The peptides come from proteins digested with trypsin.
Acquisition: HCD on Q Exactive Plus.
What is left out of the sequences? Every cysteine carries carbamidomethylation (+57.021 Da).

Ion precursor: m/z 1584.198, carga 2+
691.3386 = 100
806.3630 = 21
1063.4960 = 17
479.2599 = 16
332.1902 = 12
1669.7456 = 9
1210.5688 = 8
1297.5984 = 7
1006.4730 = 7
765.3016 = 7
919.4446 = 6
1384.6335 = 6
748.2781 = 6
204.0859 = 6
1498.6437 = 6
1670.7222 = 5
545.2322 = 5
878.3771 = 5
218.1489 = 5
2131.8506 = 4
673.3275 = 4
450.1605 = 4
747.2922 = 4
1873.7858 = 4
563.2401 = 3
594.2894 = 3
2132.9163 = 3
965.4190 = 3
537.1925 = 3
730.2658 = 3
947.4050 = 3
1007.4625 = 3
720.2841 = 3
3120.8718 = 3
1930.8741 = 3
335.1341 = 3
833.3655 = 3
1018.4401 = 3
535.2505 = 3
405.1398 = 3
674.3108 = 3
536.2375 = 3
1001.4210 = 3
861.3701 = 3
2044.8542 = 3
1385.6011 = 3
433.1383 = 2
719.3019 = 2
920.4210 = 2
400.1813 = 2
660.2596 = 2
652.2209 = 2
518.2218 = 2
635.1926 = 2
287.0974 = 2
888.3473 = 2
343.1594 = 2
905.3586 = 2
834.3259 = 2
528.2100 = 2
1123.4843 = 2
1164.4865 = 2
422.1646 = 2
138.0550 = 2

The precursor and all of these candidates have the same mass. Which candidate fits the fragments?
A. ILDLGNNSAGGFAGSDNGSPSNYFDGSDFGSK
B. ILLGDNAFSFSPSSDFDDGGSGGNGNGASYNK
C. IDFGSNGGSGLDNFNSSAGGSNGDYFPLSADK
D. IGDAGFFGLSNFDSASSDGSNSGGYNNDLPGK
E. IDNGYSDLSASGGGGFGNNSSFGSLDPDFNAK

(E)

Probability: 0.99
Peaks accounted for: {"218.15": "y2", "287.10": "DNG internal", "332.19": "y3", "335.13": "NGY internal", "343.16": "b3", "400.18": "b4", "422.16": "NGYS internal", "450.16": "DNGY internal", "479.26": "y4", "535.25": "a5", "545.23": "b5-H2O", "563.24": "b5", "594.29": "y5", "673.33": "y6-H2O", "674.31": "y6-NH3", "691.34": "y6", "747.29": "b7-H2O", "748.28": "b7-NH3", "765.30": "b7", "806.36": "y7", "861.37": "b8-NH3", "878.38": "b8", "919.44": "y8", "947.41": "b9-H2O", "965.42": "b9", "1006.47": "y9", "1018.44": "b10-H2O", "1063.50": "y10", "1123.48": "b11", "1210.57": "y11", "1297.60": "y12", "1384.63": "y13", "1498.64": "b16", "1669.75": "y16", "1930.87": "y19"}